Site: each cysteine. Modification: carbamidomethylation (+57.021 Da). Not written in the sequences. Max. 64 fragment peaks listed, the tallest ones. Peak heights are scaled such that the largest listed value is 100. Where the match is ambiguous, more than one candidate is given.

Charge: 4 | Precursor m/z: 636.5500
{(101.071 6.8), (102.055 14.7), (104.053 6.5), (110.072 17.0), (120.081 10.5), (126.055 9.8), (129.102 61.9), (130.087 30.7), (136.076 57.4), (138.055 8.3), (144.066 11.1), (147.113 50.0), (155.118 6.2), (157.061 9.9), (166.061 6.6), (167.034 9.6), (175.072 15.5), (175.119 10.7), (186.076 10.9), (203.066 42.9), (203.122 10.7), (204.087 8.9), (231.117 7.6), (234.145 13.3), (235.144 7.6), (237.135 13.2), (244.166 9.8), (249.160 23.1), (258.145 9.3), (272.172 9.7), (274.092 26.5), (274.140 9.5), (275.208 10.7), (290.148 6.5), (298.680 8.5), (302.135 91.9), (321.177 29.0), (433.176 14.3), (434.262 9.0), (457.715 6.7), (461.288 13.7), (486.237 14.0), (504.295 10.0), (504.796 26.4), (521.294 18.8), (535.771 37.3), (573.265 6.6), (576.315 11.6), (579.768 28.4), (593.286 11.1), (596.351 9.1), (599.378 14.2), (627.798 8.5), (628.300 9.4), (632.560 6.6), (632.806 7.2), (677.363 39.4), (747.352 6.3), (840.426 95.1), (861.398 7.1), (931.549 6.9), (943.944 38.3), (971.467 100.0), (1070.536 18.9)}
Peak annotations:
102.055 E immonium
104.053 M immonium
129.102 y1-H2O
130.087 y1-NH3
136.076 Y immonium
147.113 y1
275.208 y2
302.135 int(SDV)
433.176 int(SDVM)
461.288 y3
486.237 y7^2
535.771 y8^2
576.315 y4
593.286 y9^2
627.798 y10-H2O^2
628.300 y10-H2O^2+i
677.363 y5
840.426 y6
971.467 y7
1070.536 y8
Match: [Carbamyl]-EALDCLCIPRSDVMYTDWKK
Conf.: probable
Modified residues: carbamylation on the N-terminus
Monoisotopic mass: 2542.1655 Da
Mass error: +2.1 ppm
Organism: Homo sapiens

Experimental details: The sample was sourced from Homo sapiens. Sample details: material: blood plasma; clinical group: obesity; extract: undepleted plasma digest. Ions fragmented via HCD.